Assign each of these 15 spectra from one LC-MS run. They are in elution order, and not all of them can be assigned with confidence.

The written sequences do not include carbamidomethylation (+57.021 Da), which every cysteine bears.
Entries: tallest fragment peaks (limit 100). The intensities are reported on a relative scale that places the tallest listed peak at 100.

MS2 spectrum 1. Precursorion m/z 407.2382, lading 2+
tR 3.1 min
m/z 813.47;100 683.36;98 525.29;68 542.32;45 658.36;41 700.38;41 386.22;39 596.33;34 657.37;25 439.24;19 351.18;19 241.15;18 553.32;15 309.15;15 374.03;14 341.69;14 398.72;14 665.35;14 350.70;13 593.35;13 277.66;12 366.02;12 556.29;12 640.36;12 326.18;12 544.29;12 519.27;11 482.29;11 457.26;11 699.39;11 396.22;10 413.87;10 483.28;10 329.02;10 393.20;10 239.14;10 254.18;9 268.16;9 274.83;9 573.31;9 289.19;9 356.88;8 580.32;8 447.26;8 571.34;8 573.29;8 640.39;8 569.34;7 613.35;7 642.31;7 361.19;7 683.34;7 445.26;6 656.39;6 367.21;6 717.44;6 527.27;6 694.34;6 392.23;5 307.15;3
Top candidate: LSAPNRR
Confidence: favoured, 75%
Runners-up: nothing close
Assigned peaks:
- 445.26: y(3)+
- 542.32: y(4)+
- 613.35: y(5)+
- 700.38: y(6)+
- 350.70: y(6)++
- 525.29: y(4)-NH3+
- 596.33: y(5)-NH3+
- 683.36: y(6)-NH3+
- 341.69: y(6)-H2O++
- 398.72: p-NH3++
- 813.47: p+
- 439.24: internal APNR

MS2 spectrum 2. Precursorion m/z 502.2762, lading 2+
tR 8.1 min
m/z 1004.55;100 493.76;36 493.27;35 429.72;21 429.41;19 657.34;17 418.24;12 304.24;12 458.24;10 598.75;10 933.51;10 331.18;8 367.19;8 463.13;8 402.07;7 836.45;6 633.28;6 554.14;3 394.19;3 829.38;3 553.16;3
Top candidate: none found

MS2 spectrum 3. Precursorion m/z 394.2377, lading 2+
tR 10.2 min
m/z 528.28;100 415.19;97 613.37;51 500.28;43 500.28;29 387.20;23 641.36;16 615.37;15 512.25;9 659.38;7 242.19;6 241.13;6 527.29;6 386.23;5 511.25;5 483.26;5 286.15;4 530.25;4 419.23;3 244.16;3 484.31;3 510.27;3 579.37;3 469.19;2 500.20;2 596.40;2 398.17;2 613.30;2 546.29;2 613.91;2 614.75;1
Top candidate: unknown

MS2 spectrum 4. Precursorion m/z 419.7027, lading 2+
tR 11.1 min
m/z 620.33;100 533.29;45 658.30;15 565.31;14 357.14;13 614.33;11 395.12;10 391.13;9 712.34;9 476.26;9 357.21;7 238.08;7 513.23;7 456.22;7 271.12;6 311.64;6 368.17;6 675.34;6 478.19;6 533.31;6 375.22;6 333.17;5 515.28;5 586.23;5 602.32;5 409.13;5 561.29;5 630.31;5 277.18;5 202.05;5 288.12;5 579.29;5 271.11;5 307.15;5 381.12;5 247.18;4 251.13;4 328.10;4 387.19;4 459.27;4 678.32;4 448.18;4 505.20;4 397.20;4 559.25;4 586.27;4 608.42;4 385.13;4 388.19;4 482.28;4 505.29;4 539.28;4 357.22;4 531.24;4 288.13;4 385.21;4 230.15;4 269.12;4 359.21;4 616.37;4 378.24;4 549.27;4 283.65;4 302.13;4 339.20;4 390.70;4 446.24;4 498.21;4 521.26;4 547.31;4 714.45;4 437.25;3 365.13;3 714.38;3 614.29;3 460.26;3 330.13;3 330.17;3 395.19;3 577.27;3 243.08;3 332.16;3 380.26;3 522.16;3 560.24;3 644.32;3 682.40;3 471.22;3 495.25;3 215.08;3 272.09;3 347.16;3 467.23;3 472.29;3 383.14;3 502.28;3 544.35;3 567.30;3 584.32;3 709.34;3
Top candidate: no confident match

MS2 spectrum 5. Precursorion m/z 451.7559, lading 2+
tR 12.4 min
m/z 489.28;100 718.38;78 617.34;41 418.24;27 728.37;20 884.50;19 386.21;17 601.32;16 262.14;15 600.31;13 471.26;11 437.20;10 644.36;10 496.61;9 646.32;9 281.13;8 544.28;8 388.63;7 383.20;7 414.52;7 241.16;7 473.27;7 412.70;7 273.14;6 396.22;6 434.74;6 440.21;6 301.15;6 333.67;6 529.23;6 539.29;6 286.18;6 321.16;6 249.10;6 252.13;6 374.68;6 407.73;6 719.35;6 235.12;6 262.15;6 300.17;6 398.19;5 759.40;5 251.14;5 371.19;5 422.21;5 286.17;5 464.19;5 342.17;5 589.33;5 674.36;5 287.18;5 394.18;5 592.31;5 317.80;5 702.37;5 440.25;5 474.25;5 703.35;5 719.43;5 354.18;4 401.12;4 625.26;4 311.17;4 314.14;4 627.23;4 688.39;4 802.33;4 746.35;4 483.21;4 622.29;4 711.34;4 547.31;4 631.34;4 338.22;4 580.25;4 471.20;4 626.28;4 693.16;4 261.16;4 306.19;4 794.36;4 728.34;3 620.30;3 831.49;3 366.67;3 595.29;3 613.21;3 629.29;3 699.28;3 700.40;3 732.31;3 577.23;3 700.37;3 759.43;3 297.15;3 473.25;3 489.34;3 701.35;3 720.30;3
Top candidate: unassigned

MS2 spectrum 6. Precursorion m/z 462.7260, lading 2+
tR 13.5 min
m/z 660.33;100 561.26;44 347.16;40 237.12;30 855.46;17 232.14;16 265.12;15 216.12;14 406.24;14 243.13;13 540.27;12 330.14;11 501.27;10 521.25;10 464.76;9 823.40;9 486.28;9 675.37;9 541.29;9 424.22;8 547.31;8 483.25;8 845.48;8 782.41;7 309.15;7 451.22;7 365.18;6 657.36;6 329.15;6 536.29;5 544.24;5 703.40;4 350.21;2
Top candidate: no reliable match

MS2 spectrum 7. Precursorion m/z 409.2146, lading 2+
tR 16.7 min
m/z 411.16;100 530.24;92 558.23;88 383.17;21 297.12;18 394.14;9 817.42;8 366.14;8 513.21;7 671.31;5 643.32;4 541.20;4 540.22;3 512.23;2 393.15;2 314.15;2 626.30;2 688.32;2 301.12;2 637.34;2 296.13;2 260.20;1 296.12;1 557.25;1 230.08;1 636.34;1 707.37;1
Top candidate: not identified

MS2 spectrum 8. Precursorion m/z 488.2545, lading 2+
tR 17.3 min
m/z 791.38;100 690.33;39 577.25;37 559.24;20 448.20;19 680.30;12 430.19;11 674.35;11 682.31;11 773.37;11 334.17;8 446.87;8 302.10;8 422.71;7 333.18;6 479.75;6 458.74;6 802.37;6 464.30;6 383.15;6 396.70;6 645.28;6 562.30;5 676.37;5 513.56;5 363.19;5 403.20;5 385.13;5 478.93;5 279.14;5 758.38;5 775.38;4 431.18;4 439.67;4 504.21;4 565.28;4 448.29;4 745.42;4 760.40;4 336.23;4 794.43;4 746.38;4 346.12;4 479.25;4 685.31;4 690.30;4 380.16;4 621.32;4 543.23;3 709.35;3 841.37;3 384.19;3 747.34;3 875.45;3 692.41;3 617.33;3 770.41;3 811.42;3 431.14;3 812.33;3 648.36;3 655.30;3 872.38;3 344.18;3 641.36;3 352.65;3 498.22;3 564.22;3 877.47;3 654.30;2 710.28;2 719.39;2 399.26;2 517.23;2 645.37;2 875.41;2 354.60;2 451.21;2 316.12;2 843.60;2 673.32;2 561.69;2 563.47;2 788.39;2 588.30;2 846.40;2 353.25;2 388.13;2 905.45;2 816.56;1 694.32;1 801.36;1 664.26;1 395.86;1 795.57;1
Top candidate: no confident match

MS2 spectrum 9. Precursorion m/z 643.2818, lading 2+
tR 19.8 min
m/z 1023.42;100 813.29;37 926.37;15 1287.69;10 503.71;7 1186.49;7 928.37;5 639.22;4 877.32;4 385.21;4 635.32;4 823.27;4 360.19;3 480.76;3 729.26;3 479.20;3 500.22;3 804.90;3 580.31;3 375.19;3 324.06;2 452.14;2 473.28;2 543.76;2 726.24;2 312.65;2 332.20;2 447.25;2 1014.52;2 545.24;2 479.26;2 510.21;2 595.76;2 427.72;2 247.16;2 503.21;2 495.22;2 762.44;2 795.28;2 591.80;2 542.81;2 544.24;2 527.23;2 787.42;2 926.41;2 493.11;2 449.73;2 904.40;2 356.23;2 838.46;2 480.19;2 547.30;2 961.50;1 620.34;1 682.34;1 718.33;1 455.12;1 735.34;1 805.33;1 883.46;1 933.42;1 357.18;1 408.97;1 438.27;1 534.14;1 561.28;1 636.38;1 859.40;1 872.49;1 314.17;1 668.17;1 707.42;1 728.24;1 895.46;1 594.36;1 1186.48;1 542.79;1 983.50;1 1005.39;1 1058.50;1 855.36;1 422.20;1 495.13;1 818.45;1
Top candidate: unknown

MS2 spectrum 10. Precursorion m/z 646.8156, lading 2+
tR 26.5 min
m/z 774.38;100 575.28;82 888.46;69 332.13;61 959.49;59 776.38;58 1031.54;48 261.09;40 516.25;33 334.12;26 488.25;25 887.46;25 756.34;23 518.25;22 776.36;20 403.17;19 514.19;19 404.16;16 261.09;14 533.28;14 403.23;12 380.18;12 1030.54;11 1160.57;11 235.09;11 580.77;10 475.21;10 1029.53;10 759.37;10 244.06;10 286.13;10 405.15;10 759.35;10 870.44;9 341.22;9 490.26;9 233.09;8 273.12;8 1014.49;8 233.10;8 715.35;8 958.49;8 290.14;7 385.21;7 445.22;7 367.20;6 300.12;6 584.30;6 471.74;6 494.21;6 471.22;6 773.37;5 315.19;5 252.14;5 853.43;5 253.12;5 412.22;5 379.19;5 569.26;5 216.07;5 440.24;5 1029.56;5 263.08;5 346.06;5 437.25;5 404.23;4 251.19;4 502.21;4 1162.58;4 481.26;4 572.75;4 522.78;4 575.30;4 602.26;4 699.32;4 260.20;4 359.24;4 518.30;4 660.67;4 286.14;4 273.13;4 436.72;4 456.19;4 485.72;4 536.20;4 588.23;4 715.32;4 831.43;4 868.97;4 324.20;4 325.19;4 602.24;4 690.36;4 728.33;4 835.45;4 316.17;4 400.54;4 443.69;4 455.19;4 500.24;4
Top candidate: unassigned
Some peaks fit a peptide that may have been co-isolated: MEAALQAGDLDR, 2+, precursor 645.31. Ions: b(2)+ 261.09, y(2)+ 290.14, b(3)+ 332.13, b(4)+ 403.17, b(5)+ 516.25, y(5)+ 575.28, y(7)+ 774.38, y(8)+ 887.46, y(9)+ 958.49, y(10)+ 1029.53

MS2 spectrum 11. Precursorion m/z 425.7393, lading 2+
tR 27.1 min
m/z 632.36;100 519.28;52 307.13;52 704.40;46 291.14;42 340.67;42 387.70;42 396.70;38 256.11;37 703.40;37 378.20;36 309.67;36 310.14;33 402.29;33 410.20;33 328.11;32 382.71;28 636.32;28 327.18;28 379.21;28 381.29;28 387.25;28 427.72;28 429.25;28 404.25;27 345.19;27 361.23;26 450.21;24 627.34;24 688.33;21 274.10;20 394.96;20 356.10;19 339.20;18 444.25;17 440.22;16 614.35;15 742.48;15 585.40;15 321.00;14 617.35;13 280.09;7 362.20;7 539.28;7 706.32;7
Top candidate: FALDASVK
Confidence: probable, 85%
Runners-up: nothing close
Assigned peaks:
- 404.25: y(4)+
- 519.28: y(5)+
- 632.36: y(6)+
- 703.40: y(7)+
- 614.35: y(6)-H2O+

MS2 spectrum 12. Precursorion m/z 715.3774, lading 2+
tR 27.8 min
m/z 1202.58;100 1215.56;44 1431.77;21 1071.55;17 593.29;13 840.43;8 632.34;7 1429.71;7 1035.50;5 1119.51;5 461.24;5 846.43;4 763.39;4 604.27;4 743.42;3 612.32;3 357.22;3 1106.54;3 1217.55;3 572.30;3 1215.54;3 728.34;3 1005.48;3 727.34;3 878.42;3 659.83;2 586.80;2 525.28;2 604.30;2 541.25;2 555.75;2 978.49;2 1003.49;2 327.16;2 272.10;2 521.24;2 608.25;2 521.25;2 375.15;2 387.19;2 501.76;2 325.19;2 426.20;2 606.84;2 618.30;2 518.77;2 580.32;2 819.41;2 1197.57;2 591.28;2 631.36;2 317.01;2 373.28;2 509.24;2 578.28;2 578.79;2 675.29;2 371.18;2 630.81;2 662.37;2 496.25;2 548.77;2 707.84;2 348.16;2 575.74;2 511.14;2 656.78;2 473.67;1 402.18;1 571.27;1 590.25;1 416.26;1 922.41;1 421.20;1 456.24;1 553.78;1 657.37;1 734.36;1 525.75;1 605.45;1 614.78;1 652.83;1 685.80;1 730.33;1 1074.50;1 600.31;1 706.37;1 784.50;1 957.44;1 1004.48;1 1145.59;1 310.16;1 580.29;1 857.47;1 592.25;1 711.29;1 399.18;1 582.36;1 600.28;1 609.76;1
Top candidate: no peptide assigned

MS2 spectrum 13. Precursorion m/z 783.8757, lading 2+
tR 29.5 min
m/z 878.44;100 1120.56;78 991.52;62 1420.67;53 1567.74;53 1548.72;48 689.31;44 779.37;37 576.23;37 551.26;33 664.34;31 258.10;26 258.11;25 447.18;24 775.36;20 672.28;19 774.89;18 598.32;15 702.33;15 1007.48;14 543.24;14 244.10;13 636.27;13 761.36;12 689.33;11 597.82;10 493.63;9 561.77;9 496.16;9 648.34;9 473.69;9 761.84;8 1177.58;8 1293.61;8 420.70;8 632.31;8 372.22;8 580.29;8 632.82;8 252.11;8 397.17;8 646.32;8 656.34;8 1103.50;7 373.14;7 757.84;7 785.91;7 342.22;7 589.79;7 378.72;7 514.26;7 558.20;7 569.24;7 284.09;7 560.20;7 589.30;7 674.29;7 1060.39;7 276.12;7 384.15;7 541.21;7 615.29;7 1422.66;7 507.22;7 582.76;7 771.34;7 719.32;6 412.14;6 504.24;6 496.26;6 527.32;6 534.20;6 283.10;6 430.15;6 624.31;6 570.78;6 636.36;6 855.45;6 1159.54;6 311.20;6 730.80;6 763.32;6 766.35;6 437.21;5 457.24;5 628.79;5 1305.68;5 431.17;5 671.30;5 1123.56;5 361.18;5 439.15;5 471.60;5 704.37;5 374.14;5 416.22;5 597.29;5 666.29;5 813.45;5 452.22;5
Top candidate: no reliable match

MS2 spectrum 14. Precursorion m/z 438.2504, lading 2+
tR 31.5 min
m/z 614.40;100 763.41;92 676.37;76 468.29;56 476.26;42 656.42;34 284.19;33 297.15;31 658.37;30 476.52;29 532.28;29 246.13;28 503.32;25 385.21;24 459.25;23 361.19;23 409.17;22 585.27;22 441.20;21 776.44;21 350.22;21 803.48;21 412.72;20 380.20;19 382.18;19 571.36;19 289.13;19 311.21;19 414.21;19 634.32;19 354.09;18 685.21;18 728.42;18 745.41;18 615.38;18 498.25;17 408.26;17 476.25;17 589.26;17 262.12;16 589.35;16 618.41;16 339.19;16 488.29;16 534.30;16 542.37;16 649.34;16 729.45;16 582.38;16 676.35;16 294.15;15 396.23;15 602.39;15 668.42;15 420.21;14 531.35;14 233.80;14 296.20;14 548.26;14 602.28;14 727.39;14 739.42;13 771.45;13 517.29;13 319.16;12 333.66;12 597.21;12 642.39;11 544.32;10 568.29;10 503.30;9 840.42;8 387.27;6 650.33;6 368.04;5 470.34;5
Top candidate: unknown

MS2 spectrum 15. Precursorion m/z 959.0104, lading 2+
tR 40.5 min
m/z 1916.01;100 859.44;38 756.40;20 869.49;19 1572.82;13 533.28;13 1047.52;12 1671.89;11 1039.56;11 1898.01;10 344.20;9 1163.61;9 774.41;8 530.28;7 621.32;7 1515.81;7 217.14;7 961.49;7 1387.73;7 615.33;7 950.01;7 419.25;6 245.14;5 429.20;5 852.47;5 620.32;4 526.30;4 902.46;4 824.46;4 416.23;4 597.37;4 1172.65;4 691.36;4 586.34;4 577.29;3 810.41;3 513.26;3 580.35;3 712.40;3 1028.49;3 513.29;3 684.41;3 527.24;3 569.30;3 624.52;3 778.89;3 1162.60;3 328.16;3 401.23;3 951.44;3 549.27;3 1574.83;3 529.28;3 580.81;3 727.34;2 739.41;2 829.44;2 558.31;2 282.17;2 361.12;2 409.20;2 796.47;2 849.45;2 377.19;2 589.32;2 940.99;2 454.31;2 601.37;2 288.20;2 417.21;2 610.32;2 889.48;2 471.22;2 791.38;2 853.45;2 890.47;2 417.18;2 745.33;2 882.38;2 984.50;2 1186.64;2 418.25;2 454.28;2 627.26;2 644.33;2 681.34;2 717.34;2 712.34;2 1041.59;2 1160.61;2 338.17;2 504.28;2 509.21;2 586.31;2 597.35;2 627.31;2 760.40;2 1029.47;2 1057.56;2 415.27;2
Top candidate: unknown
Some peaks fit a peptide that may have been co-isolated: IMVGQGGILSTPAASNMIR, 2+, precursor 958.51. Ions: b(3)+ 344.20, b(5)+ 529.28, y(4)+ 533.28, y(6)+ 691.36, b(8)+ 756.40, y(8)+ 859.44, b(9)+ 869.49, y(11)+ 1160.61, y(14)+ 1387.73, y(16)+ 1572.82, y(17)+ 1671.89

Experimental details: Species of origin: Brucella abortus. Conditions of this sample: material: cell lysate; extract: Strep-tag affinity pull-down of MpcA (MagStrep XT beads). The proteins underwent trypsin digestion. MS instrument: timsTOF Pro.